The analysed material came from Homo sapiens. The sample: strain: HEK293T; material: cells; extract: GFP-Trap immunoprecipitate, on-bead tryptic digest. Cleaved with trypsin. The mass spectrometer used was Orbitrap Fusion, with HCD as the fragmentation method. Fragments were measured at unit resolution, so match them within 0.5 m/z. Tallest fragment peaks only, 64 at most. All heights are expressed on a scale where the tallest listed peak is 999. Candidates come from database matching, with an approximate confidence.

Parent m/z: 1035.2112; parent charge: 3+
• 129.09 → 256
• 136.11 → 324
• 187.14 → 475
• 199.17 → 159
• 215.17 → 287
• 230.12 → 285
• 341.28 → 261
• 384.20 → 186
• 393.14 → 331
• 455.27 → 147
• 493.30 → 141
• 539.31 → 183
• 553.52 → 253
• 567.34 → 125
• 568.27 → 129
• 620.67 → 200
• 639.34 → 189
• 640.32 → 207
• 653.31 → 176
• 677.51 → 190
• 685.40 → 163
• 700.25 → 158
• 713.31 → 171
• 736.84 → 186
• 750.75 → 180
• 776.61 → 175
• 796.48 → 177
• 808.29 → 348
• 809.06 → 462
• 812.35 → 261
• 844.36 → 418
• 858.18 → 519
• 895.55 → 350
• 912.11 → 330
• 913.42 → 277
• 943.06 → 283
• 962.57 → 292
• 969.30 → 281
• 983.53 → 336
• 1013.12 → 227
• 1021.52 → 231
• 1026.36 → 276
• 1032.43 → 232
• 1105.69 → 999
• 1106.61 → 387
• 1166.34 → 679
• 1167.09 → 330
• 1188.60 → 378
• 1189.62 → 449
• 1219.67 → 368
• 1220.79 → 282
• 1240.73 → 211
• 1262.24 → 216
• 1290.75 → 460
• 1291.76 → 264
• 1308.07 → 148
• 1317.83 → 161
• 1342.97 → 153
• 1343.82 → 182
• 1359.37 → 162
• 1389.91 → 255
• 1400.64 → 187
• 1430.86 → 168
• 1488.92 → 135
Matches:
* [-17.0265]-QVFGTHTTQKELFDVVANPLVNDLIHGK (firm, 99%)
Mods: cyclisation to pyroglutamate on the N-terminus
Monoisotopic mass: 3102.6138 Da
Error: -0.7 ppm
Intensity explained: 43%
Bond coverage: 13 of 27
Protein: Kinesin-like protein KIF23 (KIF23, Q02241)
Location: 77-104
Order taken from the database: Q1-H6, T7-Q9, K10-E11, F13-D14, P19-L20, N22-D23, H26-K28
Labelled peaks: [(129.09, "y1-H2O"), (187.14, "y2-NH3"), (341.28, "y3"), (539.31, "b14+++"), (553.52, "y10++"), (567.34, "y5"), (653.31, "b6"), (677.51, "b12++"), (750.75, "y20+++ or b13++"), (796.48, "y7"), (808.29, "b14++ or b22+++"), (858.18, "b15++"), (895.55, "y8"), (943.06, "b17++"), (983.53, "b9"), (1105.69, "y10"), (1106.61, "y10 isotope"), (1219.67, "y11"), (1220.79, "y11 isotope"), (1240.73, "b11"), (1290.75, "y12"), (1291.76, "y12 isotope"), (1389.91, "y13"), (1488.92, "y14")]